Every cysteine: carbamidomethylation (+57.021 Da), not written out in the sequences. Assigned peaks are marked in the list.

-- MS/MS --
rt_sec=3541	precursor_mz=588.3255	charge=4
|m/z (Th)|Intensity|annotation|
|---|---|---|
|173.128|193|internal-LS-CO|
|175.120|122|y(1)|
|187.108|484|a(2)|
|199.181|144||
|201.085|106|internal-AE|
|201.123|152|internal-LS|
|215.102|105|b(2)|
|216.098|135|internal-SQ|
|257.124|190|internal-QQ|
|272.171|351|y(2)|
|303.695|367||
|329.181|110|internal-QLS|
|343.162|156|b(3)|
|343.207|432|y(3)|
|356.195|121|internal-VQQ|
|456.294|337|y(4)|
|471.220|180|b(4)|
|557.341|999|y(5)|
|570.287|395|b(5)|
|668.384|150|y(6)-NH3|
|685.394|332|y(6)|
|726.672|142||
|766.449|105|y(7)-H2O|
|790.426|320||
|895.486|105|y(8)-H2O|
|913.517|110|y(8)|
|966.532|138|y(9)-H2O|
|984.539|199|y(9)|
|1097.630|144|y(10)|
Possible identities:
1) DVQQVGGQLSQIIAEVQTLAPR (confident)
Formula: C101H172N30O34 | Theoretical neutral mass: 2349.2652 Da | Error: +3.3 ppm | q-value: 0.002 | Observed mass: 2349.273 Da | Residues the ladder does not order: D1-V2, G6-I12, E15-V16

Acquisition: Organism(s): Burkholderia sp. H5.7(2011). Experimental condition: strain: SRS-46; genome: SAMN08567954; material: cells; treatment: untreated (no uranium); dose: 0 µM uranium; time: 1 day; medium: 4 M medium with 0.04% yeast extract. Cleaved with trypsin. The data come from Q Exactive.